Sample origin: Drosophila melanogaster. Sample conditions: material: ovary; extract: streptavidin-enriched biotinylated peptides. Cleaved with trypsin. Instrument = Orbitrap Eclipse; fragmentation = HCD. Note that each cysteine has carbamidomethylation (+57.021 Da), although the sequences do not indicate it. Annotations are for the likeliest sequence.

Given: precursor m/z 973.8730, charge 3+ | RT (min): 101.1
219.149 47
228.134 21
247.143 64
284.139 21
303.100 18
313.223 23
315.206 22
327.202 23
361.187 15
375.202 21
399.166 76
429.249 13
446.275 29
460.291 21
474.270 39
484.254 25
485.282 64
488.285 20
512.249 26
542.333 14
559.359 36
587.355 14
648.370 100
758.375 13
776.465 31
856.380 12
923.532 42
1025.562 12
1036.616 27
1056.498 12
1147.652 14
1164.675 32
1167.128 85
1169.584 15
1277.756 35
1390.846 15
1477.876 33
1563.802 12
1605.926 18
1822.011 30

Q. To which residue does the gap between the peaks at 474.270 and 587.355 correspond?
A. The observed gap, 113.085, agrees with the residue mass of leucine or isoleucine (L/I), 113.084.

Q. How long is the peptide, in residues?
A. It contains 26 residues.

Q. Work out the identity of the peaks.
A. 648.370 y6 | 776.465 y7 | 923.532 y8 | 1036.616 y9 | 1164.675 y10 | 1277.756 y11 | 1390.846 y12 | 1477.876 y13 | 1605.926 y14 | 1822.011 y16 | 1025.562 y18(2+) | 1167.128 y20(2+) | 247.143 b2 | 474.270 b5 | 587.355 b6 | 1147.652 y10-17 | 219.149 a2 | 446.275 a5 | 559.359 a6 | 228.134 LGG internal | 284.139 PW internal | 375.202 FLGG internal | 399.166 PWD internal | 512.249 IPWD internal

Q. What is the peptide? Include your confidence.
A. VFLGGIPWDISEQSLIQIFKPFGSIK - very high

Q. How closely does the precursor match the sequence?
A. The error is +0.9 ppm, given a calculated m/z of 973.8721.

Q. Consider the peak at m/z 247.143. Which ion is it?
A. m/z: 247.143 | Ion: b2 | Description: the first 2 residues (VF), charge 1+